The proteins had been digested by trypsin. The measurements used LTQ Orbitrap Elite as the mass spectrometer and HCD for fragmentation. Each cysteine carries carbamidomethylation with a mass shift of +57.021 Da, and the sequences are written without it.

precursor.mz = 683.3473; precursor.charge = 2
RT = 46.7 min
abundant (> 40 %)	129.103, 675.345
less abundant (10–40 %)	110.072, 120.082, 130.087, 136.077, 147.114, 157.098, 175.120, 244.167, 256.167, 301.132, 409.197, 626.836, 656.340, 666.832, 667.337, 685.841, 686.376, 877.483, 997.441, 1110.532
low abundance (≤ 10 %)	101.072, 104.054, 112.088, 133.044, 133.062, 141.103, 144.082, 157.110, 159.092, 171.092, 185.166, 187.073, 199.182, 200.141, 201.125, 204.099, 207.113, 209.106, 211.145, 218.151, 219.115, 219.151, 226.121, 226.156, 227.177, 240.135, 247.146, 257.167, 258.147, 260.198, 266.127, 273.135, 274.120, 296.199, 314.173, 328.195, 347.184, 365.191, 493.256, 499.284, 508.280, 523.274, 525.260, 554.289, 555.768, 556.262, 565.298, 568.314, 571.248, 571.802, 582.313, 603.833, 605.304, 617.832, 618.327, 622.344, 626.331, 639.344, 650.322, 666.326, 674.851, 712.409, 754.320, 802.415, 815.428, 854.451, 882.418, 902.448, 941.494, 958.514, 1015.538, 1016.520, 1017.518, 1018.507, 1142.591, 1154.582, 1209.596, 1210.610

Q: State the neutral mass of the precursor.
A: Using (m/z − 1.00728) × 2, the mass is 1364.680 Da.

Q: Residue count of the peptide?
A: 12 residues.

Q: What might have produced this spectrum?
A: GVVLDKDNCFAK, probability 0.99

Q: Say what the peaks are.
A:
147.11,y1
218.15,y2
754.32,y6
882.42,y7
997.44,y8
1110.53,y9
555.77,y9^2+
1209.60,y10
605.30,y10^2+
157.10,b2
256.17,b3
130.09,y1-NH3
200.14,y2-H2O
201.13,y2-NH3
129.10,a2
120.08,imm F
133.04,imm C(cam)

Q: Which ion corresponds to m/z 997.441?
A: What appears at m/z 997.441 is y8, namely the last 8 residues (DKDNCFAK), charge 1+.

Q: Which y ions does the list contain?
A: y1, y2, y6, y7, y8, y9 and y10.

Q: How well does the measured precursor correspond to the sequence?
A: +3.1 ppm, based on a calculated m/z of 683.3452.